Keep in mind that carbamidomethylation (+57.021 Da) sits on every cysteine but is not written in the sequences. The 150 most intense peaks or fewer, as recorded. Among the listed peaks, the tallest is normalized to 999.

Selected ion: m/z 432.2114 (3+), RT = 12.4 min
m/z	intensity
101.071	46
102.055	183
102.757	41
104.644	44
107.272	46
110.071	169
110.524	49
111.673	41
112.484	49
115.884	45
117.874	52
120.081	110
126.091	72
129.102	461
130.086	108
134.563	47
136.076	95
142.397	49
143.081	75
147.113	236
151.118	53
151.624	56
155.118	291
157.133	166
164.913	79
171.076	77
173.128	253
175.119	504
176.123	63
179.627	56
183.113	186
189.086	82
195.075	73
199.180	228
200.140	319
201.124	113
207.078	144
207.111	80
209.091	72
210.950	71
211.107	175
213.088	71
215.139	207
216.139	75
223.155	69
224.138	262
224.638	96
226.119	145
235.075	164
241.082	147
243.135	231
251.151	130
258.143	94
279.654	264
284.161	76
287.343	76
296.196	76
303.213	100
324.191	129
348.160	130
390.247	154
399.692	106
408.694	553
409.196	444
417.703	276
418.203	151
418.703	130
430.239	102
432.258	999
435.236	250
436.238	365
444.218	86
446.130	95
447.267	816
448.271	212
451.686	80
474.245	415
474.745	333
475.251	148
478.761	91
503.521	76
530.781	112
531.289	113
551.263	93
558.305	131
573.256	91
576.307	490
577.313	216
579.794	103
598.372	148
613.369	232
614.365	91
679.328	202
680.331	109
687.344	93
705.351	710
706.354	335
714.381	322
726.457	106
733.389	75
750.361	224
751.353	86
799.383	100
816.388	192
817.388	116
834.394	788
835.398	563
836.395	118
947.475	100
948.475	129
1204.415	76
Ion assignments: 175.12 y1 | 303.21 y2 | 390.25 y3 | 447.27 y4 | 224.14 y4^2 | 576.31 y5 | 705.35 y6 | 834.39 y7 | 417.70 y7^2 | 947.48 y8 | 474.25 y8^2 | 530.78 y9^2 | 235.08 b2 | 348.16 b3 | 430.24 y4-NH3 | 558.31 y5-H2O | 279.65 y5-H2O^2 | 687.34 y6-H2O | 816.39 y7-H2O | 408.69 y7-H2O^2 | 171.08 b2-CH4SO | 284.16 b3-CH4SO | 207.08 a2 | 173.13 internal SL-CO | 183.11 internal SL-H2O | 201.12 internal SL | 215.14 internal IE-CO | 243.14 internal IE | 102.06 imm(E) | 176.12 y1+i | 224.64 y4^2+i | 409.20 y7-H2O^2+i | 418.20 y7^2+i | 418.70 y7^2+2i | 448.27 y4+i | 474.75 y8^2+i | 577.31 y5+i | 706.35 y6+i | 817.39 y7-H2O+i | 835.40 y7+i | 836.40 y7+2i
Candidate peptides:
* M[Oxidation]SLIEEEGSKR [strong, 90%]
Intensity explained: 53%
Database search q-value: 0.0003
From protein: Glycogen phosphorylase, liver form (PYGL, P06737)
Residues: 429-439
Organism: Homo sapiens
Residues the ladder does not order: M1-S2

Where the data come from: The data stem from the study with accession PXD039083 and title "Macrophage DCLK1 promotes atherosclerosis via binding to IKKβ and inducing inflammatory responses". Organism of origin: Homo sapiens. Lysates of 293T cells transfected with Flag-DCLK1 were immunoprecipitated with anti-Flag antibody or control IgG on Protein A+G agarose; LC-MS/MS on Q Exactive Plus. Sample conditions: strain: HEK293T; material: cell lysate immunoprecipitate; genotype: Flag-DCLK1 overexpression; extract: co-immunoprecipitation. The digestion used trypsin. MS2 spectra: HCD, acquired on Q Exactive Plus.